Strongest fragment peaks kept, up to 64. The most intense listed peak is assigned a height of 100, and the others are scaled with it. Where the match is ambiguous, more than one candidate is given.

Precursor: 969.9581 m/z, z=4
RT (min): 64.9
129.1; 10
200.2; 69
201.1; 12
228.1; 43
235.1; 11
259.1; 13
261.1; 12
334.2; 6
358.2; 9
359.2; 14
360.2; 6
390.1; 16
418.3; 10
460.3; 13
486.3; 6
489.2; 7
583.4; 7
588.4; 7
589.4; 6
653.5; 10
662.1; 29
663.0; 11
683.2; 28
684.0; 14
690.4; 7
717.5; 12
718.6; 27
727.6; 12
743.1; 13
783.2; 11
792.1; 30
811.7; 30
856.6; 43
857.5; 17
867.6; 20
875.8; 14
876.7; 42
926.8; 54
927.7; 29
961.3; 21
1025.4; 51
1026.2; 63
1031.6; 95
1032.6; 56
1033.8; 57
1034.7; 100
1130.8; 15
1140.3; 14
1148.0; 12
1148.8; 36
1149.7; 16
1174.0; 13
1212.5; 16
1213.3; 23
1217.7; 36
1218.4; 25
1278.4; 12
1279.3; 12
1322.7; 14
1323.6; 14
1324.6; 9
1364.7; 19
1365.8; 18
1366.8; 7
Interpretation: NIMTQQKDSFEMEEVQSTEGEAPHVPATCQLSLAK
Reliability: secure, 99%
Other possibilities: nothing close
Modified residues: none
Molecular formula: C163H262N44O59S3
Theoretical neutral mass: 3875.8016 Da
Precursor error: +0.4 ppm
Share of listed intensity explained: 54%
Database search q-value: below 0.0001
Protein match: Protein ITPRID2 (Itprid2, Q922B9)
Stretches of unproven order: N1-I2, Q6-E11, Q16-S17, G20-A22, P23-H24, P26-L31, S32-K35
Assigned peaks:
  1031.6 y10
  200.2 a2 or y2-H2O
  1033.8 y20^2
  1032.6 y10 M+1
  926.8 y18^2
  228.1 b2
  856.6 b14^2
  1217.7 y33^3
  811.7 y16^2
  792.1 b13^2
  662.1 b11^2
  683.2 y13^2
  718.6 y14^2 or b12-H2O^2
  1364.7 y13
  1365.8 y13 M+1
  1212.5 y23^2 or b21-H2O^2
  1130.8 y11
  359.2 b3
  875.8 y17^2
  1323.6 b11 M+1
  1322.7 b11
  460.3 b4
  1148.0 y22^2 or b20-H2O^2
  1278.4 y24^2
  727.6 b12^2
  129.1 y1-H2O
  418.3 y4
  588.4 b5

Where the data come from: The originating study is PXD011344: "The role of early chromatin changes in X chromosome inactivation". Sample origin: Mus musculus. Sample details: strain: TX1072 female embryonic stem cell line or derived clone; material: embryonic stem cell nuclear extract; extract: anti-FLAG immunoprecipitation, on-bead digest. The proteins underwent trypsin digestion. Acquisition details: instrument Orbitrap Fusion, fragmentation HCD. Expect fragment mass errors of up to 0.5 m/z.